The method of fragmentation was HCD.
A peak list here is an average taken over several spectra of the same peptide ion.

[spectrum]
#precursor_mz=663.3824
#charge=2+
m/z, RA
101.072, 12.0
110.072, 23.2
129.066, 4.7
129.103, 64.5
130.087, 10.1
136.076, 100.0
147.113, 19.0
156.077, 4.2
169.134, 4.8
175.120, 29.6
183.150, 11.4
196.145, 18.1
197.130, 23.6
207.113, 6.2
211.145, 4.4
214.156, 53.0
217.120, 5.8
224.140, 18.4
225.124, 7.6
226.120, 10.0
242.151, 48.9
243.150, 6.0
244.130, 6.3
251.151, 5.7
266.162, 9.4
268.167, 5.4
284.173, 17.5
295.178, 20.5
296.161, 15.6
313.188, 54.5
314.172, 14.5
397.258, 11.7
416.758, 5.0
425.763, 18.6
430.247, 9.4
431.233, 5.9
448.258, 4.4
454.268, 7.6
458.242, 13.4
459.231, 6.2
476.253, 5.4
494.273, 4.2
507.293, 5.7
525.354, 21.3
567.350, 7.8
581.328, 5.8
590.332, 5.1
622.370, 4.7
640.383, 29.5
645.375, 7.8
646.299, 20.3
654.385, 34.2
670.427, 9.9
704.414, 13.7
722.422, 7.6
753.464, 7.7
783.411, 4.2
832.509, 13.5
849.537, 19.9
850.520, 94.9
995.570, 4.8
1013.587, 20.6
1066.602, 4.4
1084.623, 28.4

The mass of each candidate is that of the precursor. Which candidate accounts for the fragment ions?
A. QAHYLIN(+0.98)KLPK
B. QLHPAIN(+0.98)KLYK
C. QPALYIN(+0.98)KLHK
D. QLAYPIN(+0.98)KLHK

It is D, QLAYPIN(+0.98)KLHK. Matched b and y ions per candidate: 2 for A, 7 for B, 8 for C and 15 for D.

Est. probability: 0.99
Peaks accounted for:
mz,ion
136.08,imm. Y
850.52,y7+
129.10,y1-H2O+
313.19,b3+
214.16,a2+
242.15,b2+
654.39,parent-H2O++
640.38,y5+
1084.62,y9+
110.07,imm. H
525.35,y4+
1013.59,y8+
295.18,b3-H2O+
147.11,y1+
425.76,y7++
224.14,b2-H2O+
284.17,y2+
296.16,b3-NH3+
704.41,internal PIN(+0.98)KLH
458.24,b4-H2O+
101.07,a1+
397.26,y3+
183.15,internal PI-CO
130.09,y1-NH3+
266.16,y2-H2O+
567.35,internal PIN(+0.98)KL
753.46,y6+
225.12,b2-NH3+
454.27,internal PIN(+0.98)K
244.13,internal N(+0.98)K
243.15,b2+ isotope
581.33,b10-H2O++
507.29,y8++
251.15,internal LH
476.25,b4+
590.33,b10++
211.15,internal PI
448.26,a4+
783.41,b7-H2O+
494.27,internal N(+0.98)KLH